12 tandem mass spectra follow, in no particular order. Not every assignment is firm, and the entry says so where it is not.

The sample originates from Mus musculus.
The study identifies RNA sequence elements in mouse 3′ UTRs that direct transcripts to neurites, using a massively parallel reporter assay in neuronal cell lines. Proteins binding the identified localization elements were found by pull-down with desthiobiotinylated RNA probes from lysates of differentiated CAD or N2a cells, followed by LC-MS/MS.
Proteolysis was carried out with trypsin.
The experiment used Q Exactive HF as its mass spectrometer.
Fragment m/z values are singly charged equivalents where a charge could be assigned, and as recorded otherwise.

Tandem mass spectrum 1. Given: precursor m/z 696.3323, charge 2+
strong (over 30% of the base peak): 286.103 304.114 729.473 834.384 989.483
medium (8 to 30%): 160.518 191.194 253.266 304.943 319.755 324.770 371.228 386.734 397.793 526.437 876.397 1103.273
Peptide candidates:
* TSDVLENDEEIK, probability 90%
Chemical formula: C57H94N14O26
Organism: Mus musculus
Assigned peaks:
876.397: y7
989.483: y8
304.114: b3
371.228: y3-H2O
286.103: b3-H2O

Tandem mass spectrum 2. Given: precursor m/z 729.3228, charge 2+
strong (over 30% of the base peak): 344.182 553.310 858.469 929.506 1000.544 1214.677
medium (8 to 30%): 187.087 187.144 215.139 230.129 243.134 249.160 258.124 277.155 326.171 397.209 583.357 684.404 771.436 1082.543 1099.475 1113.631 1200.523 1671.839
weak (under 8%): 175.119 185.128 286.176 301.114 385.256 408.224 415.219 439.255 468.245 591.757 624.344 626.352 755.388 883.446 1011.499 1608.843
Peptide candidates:
* AWTGGTESEMFNK, probability 90%
Chemical formula: C63H92N16O22S
Organism: Mus musculus
Assigned peaks:
408.224: y3
1099.475: y10
1200.523: y11
258.124: b2
591.757: y11-H2O(2+)
230.129: a2

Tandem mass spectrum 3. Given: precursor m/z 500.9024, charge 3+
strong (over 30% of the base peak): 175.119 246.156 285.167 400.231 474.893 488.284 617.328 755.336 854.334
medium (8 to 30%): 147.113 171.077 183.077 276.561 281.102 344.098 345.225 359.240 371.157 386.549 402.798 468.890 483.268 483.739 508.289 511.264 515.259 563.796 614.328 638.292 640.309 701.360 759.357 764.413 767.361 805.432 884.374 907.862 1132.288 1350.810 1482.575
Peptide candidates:
* RQPEEDEEELAR, probability 99%
Chemical formula: C60H97N19O26
Organism: Mus musculus
Assigned peaks:
175.119: y1
246.156: y2
359.240: y3
488.284: y4
617.328: y5
285.167: b2
511.264: b4
640.309: b5
755.336: b6
884.374: b7
483.268: a4

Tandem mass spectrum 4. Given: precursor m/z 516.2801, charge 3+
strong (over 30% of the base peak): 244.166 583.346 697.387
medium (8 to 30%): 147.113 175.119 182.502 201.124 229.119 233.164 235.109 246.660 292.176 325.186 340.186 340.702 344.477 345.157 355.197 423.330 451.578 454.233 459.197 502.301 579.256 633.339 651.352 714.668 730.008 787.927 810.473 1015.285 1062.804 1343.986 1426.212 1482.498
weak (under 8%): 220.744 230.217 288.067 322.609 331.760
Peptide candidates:
* FSAGNFLINPLEPK, probability 90%
Chemical formula: C73H111N17O20
Organism: Mus musculus
Assigned peaks:
147.113: y1
244.166: y2
583.346: y5
292.176: y5(2+)
697.387: y6
810.473: y7
235.109: b2
355.197: y3-H2O
345.157: b4-H2O
459.197: b5-H2O
325.186: internal INP
340.186: internal PLE
454.233: internal NPLE

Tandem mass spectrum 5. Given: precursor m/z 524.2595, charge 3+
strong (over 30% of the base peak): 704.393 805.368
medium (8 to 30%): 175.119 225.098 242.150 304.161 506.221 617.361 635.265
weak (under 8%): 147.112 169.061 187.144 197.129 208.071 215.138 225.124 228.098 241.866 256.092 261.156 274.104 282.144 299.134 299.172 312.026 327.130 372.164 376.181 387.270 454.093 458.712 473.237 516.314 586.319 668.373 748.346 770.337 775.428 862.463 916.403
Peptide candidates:
* SHFEANNGKLPDNK, probability 90%
Chemical formula: C67H103N21O23
Organism: Mus musculus
Assigned peaks:
147.112: y1
261.156: y2
376.181: y3
473.237: y4
586.319: y5
225.098: b2
372.164: b3

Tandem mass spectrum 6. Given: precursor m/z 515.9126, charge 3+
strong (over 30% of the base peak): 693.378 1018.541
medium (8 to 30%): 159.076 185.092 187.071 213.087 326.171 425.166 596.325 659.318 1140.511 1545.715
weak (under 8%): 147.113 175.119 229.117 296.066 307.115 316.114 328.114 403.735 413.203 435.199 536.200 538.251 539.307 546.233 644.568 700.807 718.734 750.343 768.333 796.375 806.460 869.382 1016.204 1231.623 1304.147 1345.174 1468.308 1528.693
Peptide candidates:
* DAEPDPDLPGGGLHR, probability 99%
Chemical formula: C65H100N20O24
Assigned peaks:
175.119: y1
539.307: y5
596.325: y6
693.378: y7
806.460: y8
403.735: y8(2+)
1018.541: y10
187.071: b2
316.114: b3
159.076: a2
185.092: internal PD-CO
213.087: internal PD
229.117: internal DL
326.171: internal PDL
328.114: internal DPD
425.166: internal PDPD
538.251: internal PDPDL

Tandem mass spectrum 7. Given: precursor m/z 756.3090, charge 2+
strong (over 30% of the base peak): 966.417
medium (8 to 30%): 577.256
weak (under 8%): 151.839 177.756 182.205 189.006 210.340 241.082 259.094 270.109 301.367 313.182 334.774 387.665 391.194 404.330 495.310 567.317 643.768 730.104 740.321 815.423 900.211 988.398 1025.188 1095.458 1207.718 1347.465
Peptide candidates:
* ASEEEPEYGEESR, probability 90%
Chemical formula: C61H90N16O29
Organism: Mus musculus
Assigned peaks:
391.194: y3
577.256: y5
740.321: y6
966.417: y8
1095.458: y9
270.109: b3-H2O
241.082: internal EE-H2O
259.094: internal EE

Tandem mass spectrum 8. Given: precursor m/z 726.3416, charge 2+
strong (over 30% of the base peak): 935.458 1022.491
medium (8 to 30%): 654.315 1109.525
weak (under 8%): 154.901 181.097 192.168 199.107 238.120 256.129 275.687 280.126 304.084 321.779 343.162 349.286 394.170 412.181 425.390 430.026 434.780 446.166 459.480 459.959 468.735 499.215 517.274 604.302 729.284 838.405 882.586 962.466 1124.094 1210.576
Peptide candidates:
* SGPTSSPFSSPASSR, probability 99%
Chemical formula: C60H94N18O24
Assigned peaks:
517.274: y5
604.302: y6
838.405: y8
935.458: y9
1022.491: y10
1109.525: y11
1210.576: y12
654.315: y13(2+)
343.162: b4
412.181: b5-H2O
499.215: b6-H2O
181.097: internal PT-H2O
199.107: internal PT
238.120: internal GPT-H2O
256.129: internal GPT

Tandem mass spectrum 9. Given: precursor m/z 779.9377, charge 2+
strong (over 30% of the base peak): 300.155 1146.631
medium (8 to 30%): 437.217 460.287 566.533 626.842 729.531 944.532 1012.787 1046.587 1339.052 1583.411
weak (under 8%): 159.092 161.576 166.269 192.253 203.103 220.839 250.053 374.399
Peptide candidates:
* ADLLTTEEILTLAR, probability 90%
Chemical formula: C68H119N17O24
Organism: Mus musculus
Assigned peaks:
460.287: y4
944.532: y8
1146.631: y10
300.155: b3
203.103: internal TT

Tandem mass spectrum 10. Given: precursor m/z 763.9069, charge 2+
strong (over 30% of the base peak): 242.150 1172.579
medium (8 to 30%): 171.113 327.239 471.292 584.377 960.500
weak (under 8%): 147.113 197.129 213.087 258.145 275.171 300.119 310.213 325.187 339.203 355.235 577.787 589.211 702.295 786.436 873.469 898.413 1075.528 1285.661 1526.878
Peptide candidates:
* LGALPDSSSDLPVQK, probability 99%
Chemical formula: C66H111N17O24
Organism: Mus musculus
Assigned peaks:
147.113: y1
275.171: y2
471.292: y4
584.377: y5
786.436: y7
873.469: y8
960.500: y9
1075.528: y10
1172.579: y11
1285.661: y12
171.113: b2
242.150: b3
355.235: b4
258.145: y2-NH3
577.787: y11-H2O(2+)
327.239: a4
197.129: internal PV
213.087: internal PD
300.119: internal PDS
310.213: internal LPV
325.187: internal PVQ
339.203: internal GALP
589.211: internal PDSSSD

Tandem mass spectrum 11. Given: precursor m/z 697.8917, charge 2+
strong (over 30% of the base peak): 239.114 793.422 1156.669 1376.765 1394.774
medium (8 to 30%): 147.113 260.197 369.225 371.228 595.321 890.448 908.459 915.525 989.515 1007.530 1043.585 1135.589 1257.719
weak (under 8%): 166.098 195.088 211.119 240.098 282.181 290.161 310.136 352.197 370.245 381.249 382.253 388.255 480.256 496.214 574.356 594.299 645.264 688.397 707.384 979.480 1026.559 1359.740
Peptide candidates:
* HTLQNINSVQLK, probability 99%
Chemical formula: C60H103N19O19
Organism: Mus musculus
Assigned peaks:
147.113: y1
260.197: y2
388.255: y3
574.356: y5
688.397: y6
915.525: y8
1043.585: y9
1156.669: y10
1257.719: y11
239.114: b2
352.197: b3
480.256: b4
594.299: b5
707.384: b6
908.459: b8
1007.530: b9
1135.589: b10
370.245: y3-H2O
371.228: y3-NH3
1026.559: y9-NH3
890.448: b8-H2O
989.515: b9-H2O
211.119: a2
1394.774: p

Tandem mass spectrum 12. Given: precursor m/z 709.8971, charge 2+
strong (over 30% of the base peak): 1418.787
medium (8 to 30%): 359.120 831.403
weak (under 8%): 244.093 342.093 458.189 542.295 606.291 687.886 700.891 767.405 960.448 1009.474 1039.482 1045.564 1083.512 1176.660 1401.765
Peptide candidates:
* LEAASLAHRPTPR, probability 60%
Assigned peaks:
1176.660: y11
700.891: p-H2O(2+)
1418.787: p